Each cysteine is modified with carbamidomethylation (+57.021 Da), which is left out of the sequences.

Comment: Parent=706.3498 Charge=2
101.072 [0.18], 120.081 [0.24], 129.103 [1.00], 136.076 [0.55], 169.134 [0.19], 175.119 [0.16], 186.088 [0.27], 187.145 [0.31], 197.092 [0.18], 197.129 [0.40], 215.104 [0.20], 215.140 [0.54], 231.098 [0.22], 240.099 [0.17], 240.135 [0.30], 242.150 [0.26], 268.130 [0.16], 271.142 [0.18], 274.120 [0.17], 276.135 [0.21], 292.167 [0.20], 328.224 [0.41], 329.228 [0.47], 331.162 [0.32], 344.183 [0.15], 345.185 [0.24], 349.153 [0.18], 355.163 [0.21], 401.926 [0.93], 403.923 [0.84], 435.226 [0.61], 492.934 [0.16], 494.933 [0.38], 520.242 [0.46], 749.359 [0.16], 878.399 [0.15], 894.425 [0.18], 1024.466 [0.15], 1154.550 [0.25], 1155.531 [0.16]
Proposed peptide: KEYLESVMQER
Probability: 90%
PTMs: none
Molecular formula: C60H98N16O21S
Mass error: +2.6 ppm
Matched intensity: 14%
Bonds covered: 4 of 10
Organism: Nematostella vectensis
Measured neutral mass: 1410.685 Da
Order not shown by the fragments: K1-E2, Y3-L4, S6-E10
Fragment assignments:
101.072,imm. Q
136.076,imm. Y
175.119,y1
240.135,b2-H2O
749.359,y6
878.399,y7
1154.550,y9

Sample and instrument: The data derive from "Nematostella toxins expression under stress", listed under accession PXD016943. Source organism: Nematostella vectensis. The study asks how abiotic stress affects venom (toxin) production in the sea anemone Nematostella vectensis from populations along a latitudinal cline. For proteomics, female polyps from a Massachusetts and a North Carolina population were exposed to a combined stress (heat, salinity, UV) or kept at control conditions, and their proteomes were compared by label-free quantification, with control and stress samples run in pairs and technical triplicates. Sample conditions: material: whole polyps (3 females pooled); strain: North Carolina population; treatment: control (20 °C, normal conditions). Proteolytic enzyme: trypsin. Recorded with HCD fragmentation (instrument: Q Exactive).